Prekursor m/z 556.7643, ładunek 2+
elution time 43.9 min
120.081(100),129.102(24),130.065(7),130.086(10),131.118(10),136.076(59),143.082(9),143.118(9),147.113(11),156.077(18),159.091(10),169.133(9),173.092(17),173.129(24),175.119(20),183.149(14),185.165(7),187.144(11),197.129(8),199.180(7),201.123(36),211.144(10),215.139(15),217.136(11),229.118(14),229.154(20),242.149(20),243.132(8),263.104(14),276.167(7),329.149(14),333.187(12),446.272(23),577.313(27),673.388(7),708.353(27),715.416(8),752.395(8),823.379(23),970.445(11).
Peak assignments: [(175.119, "y1 +R"), (333.187, "y3 +TG"), (446.272, "y4 +L"), (577.313, "y5 +M"), (708.353, "y6 +M"), (823.379, "y7 +D"), (970.445, "y8 +F"), (143.082, "b2 +AA"), (120.081, "imm. F")]
Candidates: {"AAFDMMLTGR": 0.99}
Mods: none; Chemical formula: C47H77N13O14S2; Monoisotopic mass: 1111.5154 Da; Explained intensity: 36%; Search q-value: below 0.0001; Protein: Trifunctional enzyme subunit alpha, mitochondrial (Hadha, Q8BMS1); Measured neutral mass: 1111.514 Da; Termini: one end was not made by the enzyme; Stretches of unproven order: T8-G9

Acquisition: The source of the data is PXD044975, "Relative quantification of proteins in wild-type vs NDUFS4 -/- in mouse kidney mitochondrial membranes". The sample was sourced from Mus musculus. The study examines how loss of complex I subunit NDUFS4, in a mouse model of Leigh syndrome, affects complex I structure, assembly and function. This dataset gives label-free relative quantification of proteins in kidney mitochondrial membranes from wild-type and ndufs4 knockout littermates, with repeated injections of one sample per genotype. The sample: material: kidney mitochondrial membranes; genotype: wild type; health: healthy; time: age 4-5 weeks. The digesting enzyme was trypsin. Instrument: Q Exactive HF (fragmentation by HCD).